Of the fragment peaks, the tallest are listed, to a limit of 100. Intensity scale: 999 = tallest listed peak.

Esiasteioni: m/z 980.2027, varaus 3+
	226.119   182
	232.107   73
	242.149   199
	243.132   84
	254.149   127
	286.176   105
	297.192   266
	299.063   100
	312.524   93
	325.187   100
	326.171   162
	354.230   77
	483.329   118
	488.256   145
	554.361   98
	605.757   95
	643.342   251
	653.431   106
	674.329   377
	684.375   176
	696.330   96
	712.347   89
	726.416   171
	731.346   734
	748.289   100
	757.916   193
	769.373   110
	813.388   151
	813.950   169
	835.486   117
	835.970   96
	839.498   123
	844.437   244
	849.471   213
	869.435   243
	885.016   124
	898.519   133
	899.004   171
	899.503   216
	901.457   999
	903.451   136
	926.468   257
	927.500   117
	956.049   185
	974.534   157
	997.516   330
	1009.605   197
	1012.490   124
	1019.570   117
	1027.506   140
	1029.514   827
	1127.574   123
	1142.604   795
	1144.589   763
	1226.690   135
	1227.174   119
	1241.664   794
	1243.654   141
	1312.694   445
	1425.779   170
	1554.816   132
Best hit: AGPVYSHTLAFKLQLAVLQGLGPLC[+57.0215]ER 0.99
Calculated monoisotopic mass: 2937.5899 Da
Precursor error: -1.2 ppm
Matched intensity: 70%
Bonds covered: 17 of 26
Taxon: Homo sapiens
Observed mass: 2937.586 Da
Fragment ions: y8 = 901.46 | y9 = 1029.51 | y10 = 1142.60 | y11 = 1241.66 | b11 = 1144.59 | y6 = 731.35 | y12 = 1312.69 | y5 = 674.33 | b10 = 997.52 | a4 = 297.19 | b9 = 926.47 | y7 = 844.44 | b17^2+ isotope = 899.50 | b16^2+ = 849.47 | internal LQ = 242.15 | b3 = 226.12 | b13-18^2+ = 684.38 | b17^2+ = 899.00 | y13 = 1425.78 | b15^2+ = 813.95 | precursor-17^3+ = 974.53 | b8 = 813.39 | b5 = 488.26 | internal GPV = 254.15 | y9-17 = 1012.49 | internal KLQL = 483.33 | b19^2+ = 1019.57 | internal TLA = 286.18 | b4 = 325.19 | b7 = 712.35

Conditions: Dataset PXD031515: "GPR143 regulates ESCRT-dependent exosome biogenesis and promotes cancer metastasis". The sample is from Homo sapiens. The mass spectrometer used for acquisition was Q Exactive.